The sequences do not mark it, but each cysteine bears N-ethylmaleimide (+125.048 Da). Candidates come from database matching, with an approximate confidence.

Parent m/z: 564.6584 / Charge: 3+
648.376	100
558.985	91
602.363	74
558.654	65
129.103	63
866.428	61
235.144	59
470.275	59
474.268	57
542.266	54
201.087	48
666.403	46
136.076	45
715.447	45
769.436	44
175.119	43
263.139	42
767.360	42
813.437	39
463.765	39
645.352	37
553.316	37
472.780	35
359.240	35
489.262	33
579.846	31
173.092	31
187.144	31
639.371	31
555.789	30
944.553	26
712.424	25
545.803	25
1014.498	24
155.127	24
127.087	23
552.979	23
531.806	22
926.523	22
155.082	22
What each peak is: y11++ (648.38) | parent-NH3+++ (558.99) | y5 (602.36) | parent-H2O+++ (558.65) | y4 (474.27) | y6 (715.45) | y1 (175.12) | y8++ (472.78) | y3 (359.24) | b9++ (489.26) | y10++ (579.85) | y11-H2O++ (639.37) | y8 (944.55) | y12++ (712.42) | b10++ (545.80) | a2 (127.09) | b2 (155.08)
Candidate peptides:
- GPNKHTITQIKDAIR (0.99)
PTMs: none; Molecular formula: C73H126N24O22; Backbone bonds with an ion: 10 of 14; Protein match: Chaperonin containing TCP1 subunit 6 (CCT6, Q9VXQ5); Residues: 380-394; Residues whose order the peaks leave open: G1-P2, T6-I7, T8-Q9, A13-I14

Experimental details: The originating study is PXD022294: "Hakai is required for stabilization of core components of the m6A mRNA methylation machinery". organism=Drosophila melanogaster. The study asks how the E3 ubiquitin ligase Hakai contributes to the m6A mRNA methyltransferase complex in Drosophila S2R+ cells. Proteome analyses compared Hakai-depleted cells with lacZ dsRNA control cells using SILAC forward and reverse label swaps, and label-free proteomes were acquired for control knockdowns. For digestion, trypsin was used. Precursors were fragmented using HCD; instrument: Q Exactive Plus.